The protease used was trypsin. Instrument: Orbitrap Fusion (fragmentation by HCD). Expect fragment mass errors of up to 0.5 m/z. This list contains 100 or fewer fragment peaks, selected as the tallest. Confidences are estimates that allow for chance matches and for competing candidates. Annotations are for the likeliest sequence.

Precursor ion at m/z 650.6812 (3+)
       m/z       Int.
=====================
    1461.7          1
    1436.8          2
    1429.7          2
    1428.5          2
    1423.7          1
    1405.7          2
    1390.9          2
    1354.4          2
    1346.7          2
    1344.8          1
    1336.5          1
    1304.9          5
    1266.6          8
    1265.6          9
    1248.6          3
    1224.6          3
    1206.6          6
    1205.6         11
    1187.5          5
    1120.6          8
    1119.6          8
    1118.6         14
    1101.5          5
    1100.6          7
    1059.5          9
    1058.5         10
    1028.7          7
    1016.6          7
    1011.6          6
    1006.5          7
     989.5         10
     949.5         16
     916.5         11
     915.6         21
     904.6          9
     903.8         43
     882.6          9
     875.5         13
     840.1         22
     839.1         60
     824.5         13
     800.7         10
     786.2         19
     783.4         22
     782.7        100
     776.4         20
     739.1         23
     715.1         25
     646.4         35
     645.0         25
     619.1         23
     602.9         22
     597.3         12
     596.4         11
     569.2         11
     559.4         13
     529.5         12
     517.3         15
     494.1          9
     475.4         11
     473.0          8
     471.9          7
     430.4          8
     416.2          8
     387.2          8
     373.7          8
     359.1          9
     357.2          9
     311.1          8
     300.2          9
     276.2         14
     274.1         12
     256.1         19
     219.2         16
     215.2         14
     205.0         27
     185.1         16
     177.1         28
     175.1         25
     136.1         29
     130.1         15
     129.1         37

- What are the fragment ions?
  175.1: y1
256.1: b3-H2O
274.1: b3
387.2: b4
416.2: y3
475.4: y8(2+)
517.3: y4
596.4: y10(2+)
645.0: precursor-H2O(3+)
646.4: y5
739.1: y12(2+)
782.7: y13(2+)
824.5: b15(2+)
839.1: y14(2+)
875.5: y7-NH3
903.8: y15(2+)
949.5: y8
1058.5: b10
1059.5: b10 iso1
1187.5: b11-H2O
1205.6: b11
1206.6: b11 iso1
1405.7: a13

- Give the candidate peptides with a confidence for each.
  GSELSERIEGFVETLKR, 99%